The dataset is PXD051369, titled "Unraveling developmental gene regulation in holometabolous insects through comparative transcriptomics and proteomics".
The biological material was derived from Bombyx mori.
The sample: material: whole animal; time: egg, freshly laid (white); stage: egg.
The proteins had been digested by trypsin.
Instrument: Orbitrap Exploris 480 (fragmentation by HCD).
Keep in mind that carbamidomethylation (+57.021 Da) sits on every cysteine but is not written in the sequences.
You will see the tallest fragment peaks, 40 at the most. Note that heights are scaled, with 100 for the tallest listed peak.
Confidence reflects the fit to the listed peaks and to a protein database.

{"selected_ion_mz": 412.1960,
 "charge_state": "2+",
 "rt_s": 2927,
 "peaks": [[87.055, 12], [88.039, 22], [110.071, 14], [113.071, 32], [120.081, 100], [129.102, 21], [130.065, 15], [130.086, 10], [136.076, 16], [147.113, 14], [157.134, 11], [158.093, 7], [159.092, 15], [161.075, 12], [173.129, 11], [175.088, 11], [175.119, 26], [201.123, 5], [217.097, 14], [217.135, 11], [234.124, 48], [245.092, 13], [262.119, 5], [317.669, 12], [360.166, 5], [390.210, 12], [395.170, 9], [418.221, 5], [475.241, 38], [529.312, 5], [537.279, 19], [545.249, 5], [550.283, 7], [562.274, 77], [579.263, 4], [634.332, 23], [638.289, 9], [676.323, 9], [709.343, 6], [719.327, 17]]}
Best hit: NFSGGWR (confidence 0.99)
Chemical formula: C37H50N12O10
Monoisotopic mass: 822.3773 Da
Precursor error: +0.2 ppm
Intensity explained: 50%
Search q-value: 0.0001
From protein: ATP-binding cassette sub-family F member 1 (101746856, A0A8R2ANH0)
Organism: Bombyx mori
Order not shown by the fragments: G5-W6
Marked peaks:
a1: 87.055
imm. F: 120.081
y1-NH3: 158.093
imm. W: 159.092
y1: 175.119
a2: 234.124
b2-NH3: 245.092
b2: 262.119
y3: 418.221
y4: 475.241
y5-NH3: 545.249
y5: 562.274
y6: 709.343